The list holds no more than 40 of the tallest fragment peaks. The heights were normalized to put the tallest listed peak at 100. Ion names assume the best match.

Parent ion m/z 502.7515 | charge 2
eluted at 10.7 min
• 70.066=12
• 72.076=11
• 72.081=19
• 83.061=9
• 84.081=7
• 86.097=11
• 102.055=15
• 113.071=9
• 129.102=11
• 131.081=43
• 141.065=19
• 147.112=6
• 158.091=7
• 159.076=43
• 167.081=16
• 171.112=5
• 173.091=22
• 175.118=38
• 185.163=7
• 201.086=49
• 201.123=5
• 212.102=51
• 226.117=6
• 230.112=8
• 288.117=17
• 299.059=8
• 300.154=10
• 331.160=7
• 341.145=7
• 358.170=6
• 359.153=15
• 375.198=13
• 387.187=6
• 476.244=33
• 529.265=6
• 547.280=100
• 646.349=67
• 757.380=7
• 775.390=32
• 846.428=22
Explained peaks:
175.118  y1
375.198  y3
476.244  y4
547.280  y5
646.349  y6
775.390  y7
846.428  y8
159.076  b2
230.112  b3
359.153  b4
158.091  y1-NH3
358.170  y3-NH3
757.380  y7-H2O
141.065  b2-H2O
212.102  b3-H2O
341.145  b4-H2O
131.081  a2
331.160  a4
171.112  VA internal
173.091  AT internal
201.086  AE internal
288.117  SAE internal
300.154  AEV internal
387.187  SAEV internal
72.081  V immonium
102.055  E immonium
First choice: ASAEVATAER (99%)
Formula: C40H69N13O17
Backbone bonds with an ion: 7 of 9
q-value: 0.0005
Observed mass: 1003.488 Da
Order taken from the database: A1-S2, A8-E9

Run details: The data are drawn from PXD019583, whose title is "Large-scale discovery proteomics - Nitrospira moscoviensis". Origin (species): Nitrospira moscoviensis. The sample: run type: fraction series; strain: M-1; genome: NZ_CP011801.1; material: cells; medium: NOB mineral salts medium with nitrite; setting: membrane bioreactor, steady state; extract: soluble protein fraction, high pH reversed-phase fractionated; fraction: high pH fraction 1. Peptides were produced with trypsin as the protease. The mass spectrometer used for acquisition was Q Exactive.